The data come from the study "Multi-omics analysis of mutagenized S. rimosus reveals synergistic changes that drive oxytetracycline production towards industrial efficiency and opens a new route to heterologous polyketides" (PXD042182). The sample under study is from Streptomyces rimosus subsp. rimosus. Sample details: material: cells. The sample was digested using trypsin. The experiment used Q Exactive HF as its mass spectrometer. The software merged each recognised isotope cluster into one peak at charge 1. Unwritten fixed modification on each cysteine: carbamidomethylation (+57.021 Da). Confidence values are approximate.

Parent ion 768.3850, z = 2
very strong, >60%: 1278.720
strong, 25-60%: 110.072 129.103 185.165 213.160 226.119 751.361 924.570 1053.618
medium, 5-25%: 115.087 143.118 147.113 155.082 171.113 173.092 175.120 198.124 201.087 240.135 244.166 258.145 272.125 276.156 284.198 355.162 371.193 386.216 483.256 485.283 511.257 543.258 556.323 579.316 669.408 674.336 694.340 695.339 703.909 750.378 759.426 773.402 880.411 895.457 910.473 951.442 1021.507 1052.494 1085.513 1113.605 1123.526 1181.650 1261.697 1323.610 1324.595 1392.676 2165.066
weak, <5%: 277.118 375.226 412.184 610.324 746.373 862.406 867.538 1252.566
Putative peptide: IVAEATAEGN(deam)GFVEK
Assignment confidence: 0.99
Molecular formula: C67H106N16O25; Explained intensity: 33%; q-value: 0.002; Protein: Large Ala/Glu-rich protein (SRIMR7_12445, A0ABY3YYP5); Position in protein: 1207-1221; Taxon: Streptomyces rimosus; Stretches of unproven order: I1-V2, G11-F12
Marked peaks:
129.103: y1-H2O
147.113: y1
185.165: a2
213.160: b2
258.145: y2-H2O
272.125: int. AEA
276.156: y2
284.198: b3
371.193: int. VAEA
375.226: y3
579.316: y5
694.340: y6
751.361: y7
862.406: y8-H2O
880.411: y8
951.442: y9
1052.494: y10
1123.526: y11
1252.566: y12
1323.610: y13